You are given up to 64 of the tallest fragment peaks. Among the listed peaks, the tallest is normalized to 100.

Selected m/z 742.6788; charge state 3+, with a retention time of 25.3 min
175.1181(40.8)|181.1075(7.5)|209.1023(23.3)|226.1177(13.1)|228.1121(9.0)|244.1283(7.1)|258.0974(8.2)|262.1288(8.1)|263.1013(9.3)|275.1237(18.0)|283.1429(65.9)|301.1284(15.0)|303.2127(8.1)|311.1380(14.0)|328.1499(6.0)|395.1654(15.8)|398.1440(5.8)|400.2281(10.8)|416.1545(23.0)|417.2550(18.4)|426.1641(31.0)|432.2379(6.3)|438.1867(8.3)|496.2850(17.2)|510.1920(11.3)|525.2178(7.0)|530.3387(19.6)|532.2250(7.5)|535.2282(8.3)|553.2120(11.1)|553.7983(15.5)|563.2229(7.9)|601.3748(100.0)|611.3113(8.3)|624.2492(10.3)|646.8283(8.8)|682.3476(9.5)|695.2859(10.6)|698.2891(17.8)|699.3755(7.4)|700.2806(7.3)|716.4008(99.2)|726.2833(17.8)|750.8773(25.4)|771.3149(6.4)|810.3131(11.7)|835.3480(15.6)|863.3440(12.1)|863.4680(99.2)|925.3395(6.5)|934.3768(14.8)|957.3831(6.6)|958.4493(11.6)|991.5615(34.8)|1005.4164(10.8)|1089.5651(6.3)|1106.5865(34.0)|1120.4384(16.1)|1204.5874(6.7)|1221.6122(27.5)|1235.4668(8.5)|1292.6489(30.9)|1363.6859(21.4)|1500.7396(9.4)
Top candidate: YFDYHHAAN(deam)DKFDAINKR
Certainty: secure
Modified residues: deamidation on N9 | Backbone bonds with an ion: 15 of 17 | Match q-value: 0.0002 | Protein match: Carboxypeptidase Q (Fjoh_3518, A5FE42) | Residues: 419-436 | Precursor neutral mass: 2225.015 Da
Peak labels:
m/z 175.1181: y1 +R
m/z 303.2127: y2 +K
m/z 417.2550: y3 +N
m/z 530.3387: y4 +I
m/z 601.3748: y5 +A
m/z 716.4008: y6 +D
m/z 863.4680: y7 +F
m/z 432.2379: y7^2
m/z 991.5615: y8 +K
m/z 496.2850: y8^2
m/z 1106.5865: y9 +D
m/z 553.7983: y9^2
m/z 1221.6122: y10 +N(deam)
m/z 611.3113: y10^2
m/z 1292.6489: y11 +A
m/z 646.8283: y11^2
m/z 1363.6859: y12 +A
m/z 682.3476: y12^2
m/z 1500.7396: y13 +H
m/z 750.8773: y13^2
m/z 958.4493: y16^2 +DYH
m/z 311.1380: b2 +YF
m/z 426.1641: b3 +D
m/z 726.2833: b5 +YH
m/z 863.3440: b6 +H
m/z 934.3768: b7 +A
m/z 1005.4164: b8 +A
m/z 1120.4384: b9 +N(deam)
m/z 1235.4668: b10 +D
m/z 400.2281: y3-NH3
m/z 699.3755: y6-NH3
m/z 1089.5651: y9-NH3
m/z 1204.5874: y10-NH3
m/z 283.1429: a2
m/z 698.2891: a5
m/z 835.3480: a6
m/z 181.1075: int HA-CO
m/z 209.1023: int HA
m/z 244.1283: int DK
m/z 263.1013: int FD
m/z 275.1237: int HH
m/z 301.1284: int YH
m/z 395.1654: int HAAN(deam)
m/z 416.1545: int DYH
m/z 438.1867: int YHH
m/z 553.2120: int DYHH
m/z 563.2229: int FDYH

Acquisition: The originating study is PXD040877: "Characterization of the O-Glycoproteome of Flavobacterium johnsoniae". The origin of the sample is Flavobacterium johnsoniae UW101. The digest was prepared with trypsin. The instrument was Orbitrap Fusion Lumos.